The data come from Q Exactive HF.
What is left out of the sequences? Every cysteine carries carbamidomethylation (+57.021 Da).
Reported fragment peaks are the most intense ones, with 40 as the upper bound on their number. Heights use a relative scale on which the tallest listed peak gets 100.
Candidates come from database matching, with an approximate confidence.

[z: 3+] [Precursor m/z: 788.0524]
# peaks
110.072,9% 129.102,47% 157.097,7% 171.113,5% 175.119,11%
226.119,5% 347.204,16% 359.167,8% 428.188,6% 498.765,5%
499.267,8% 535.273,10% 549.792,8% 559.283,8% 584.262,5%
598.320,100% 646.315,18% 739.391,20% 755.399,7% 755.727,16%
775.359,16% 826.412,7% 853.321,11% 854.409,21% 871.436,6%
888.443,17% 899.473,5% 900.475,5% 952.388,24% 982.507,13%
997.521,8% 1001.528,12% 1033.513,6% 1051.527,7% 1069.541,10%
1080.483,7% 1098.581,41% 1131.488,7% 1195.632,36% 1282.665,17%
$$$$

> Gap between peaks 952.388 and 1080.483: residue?
The peaks are 128.095 apart, matching lysine (K) with residue mass 128.095.

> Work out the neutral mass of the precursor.
Neutral mass: 2361.135 Da; formula: (m/z − 1.00728) × 3.

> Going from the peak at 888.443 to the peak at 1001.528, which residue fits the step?
Gap 113.085: leucine or isoleucine (L/I), residue mass 113.084.

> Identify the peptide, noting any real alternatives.
RSDS[Phospho]QQAVKSPPLLESPDATR
Match confidence: 0.90
Lower-ranked matches: RS[Phospho]DSQQAVKSPPLLESPDATR (0.10)
Same sequence; the site is what is uncertain.

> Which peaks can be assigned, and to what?
171.113 is internal AV; 175.119 is y1; 347.204 is y3; 359.167 is b3; 428.188 is b4-H3PO4; 535.273 is b10-H3PO4++; 549.792 is y10++; 559.283 is y5; 584.262 is b10++; 598.320 is y11++; 646.315 is y6; 775.359 is y7; 853.321 is b7; 854.409 is b8-H3PO4; 888.443 is y8; 952.388 is b8; 982.507 is b9-H3PO4; 1001.528 is y9; 1069.541 is b10-H3PO4; 1080.483 is b9; 1098.581 is y10; 1195.632 is y11; 1282.665 is y12